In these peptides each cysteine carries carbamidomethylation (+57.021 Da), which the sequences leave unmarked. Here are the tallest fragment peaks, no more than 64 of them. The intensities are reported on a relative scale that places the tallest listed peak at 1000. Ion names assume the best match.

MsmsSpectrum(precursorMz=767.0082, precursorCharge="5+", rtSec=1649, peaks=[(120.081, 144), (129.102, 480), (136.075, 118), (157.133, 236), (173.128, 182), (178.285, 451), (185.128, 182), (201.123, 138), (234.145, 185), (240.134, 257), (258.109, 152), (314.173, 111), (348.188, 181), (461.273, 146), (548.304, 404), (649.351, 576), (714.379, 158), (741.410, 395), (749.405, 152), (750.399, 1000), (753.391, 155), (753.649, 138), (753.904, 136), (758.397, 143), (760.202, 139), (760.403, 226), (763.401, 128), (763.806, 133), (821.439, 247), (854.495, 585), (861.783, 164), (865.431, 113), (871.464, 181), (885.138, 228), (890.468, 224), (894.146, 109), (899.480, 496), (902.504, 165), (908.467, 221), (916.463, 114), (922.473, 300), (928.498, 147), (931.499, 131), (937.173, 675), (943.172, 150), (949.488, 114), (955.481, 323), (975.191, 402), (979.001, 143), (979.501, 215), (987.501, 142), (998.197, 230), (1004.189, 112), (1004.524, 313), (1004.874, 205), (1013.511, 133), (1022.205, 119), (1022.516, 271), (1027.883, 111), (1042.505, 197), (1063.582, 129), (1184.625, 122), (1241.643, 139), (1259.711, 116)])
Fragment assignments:
ion	m/z
y2	234.145
y3	348.188
y4	461.273
y5	548.304
y6	649.351
y7	750.399
y8	821.439
y9	908.467
y10	1022.516
y26^3	955.481
b2	185.128
b3	314.173
b7	741.410
b8	854.495
b22^2	1241.643
b23^3	861.783
b24^3	899.480
b25^3	937.173
b26^3	975.191
b27^3	1004.189
b28^3	1027.883
y1-H2O	129.102
y9-H2O	890.468
a2	157.133
precursor-H2O^5	763.401
int LS-CO	173.128
int LS	201.123
b27^3 isotope	1004.524
Peptide: ALEKGLEILTDMSRPVQLSDRETLLNSATTSLNSK - almost certain
Modifications: none; Monoisotopic mass: 3830.0095 Da; Precursor mass error: -1.3 ppm; Share of listed intensity explained: 59%; Cleavages seen: 17 of 34; Species: Mus musculus

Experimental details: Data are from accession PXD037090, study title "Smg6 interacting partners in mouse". This one is from Mus musculus. Sample conditions: material: chromatoid body from testis; genotype: control (Smg6 floxed, Ngn3-Cre negative); extract: DDX4 immunoprecipitation (chromatoid body isolation). The protease here was trypsin. Instrument: LTQ Orbitrap Elite, HCD.